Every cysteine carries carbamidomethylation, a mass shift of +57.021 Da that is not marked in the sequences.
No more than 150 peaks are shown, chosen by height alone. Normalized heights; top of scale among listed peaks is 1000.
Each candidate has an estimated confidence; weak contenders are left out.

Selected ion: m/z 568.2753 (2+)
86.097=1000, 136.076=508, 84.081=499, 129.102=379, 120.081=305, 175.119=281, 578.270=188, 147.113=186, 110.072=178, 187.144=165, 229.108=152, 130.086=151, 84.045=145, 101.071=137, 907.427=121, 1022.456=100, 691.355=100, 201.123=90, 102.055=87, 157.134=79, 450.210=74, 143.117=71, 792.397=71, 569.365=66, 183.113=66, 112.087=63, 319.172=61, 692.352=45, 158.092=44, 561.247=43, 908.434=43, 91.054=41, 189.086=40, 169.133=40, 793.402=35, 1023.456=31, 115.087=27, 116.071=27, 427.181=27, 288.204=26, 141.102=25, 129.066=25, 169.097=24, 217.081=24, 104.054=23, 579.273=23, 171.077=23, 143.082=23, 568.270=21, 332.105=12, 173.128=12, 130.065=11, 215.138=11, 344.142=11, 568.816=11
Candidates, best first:
* LDDTLQMSGR (0.99)
Modifications: none; Chemical formula: C45H78N14O18S; Intensity explained: 45%; Bonds covered: 8 of 9; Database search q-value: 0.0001; Residues whose order the peaks leave open: S8-G9
Matched peaks: 175.119 = y1 | 319.172 = y3 | 450.210 = y4 | 578.270 = y5 | 691.355 = y6 | 792.397 = y7 | 907.427 = y8 | 1022.456 = y9 | 344.142 = b3 | 158.092 = y1-NH3 | 561.247 = y5-NH3 | 427.181 = b4-H2O | 201.123 = a2 | 568.270 = prec²⁺ | 332.105 = int. DDT | 84.045 = Imm-Q-NH3 | 86.097 = Imm-L/I | 101.071 = Imm-Q | 104.054 = Imm-M | 112.087 = Imm-R-NH3 | 579.273 = y5 M+1 | 793.402 = y7 M+1 | 908.434 = y8 M+1 | 1023.456 = y9 M+1

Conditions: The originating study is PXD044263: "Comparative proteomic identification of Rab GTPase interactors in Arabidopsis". Species sampled: Arabidopsis thaliana. Liquid-grown seedling roots treated with NAA; DTSSP crosslinking, microsome solubilisation in CHAPS, anti-GFP magnetic bead co-IP; short SDS-PAGE, in-gel trypsin digestion; C18 nanoLC 60 min gradient, Q Exactive HF, top-12 HCD. Sample conditions: strain: Col-0; material: roots; treatment: naphthyl acetic acid; dose: 5 µM; time: 3 days after treatment (17 days growth); medium: 0.3x Murashige and Skoog, 1% sucrose, liquid; extract: anti-GFP co-immunoprecipitation of crosslinked microsomes. The sample was digested using trypsin.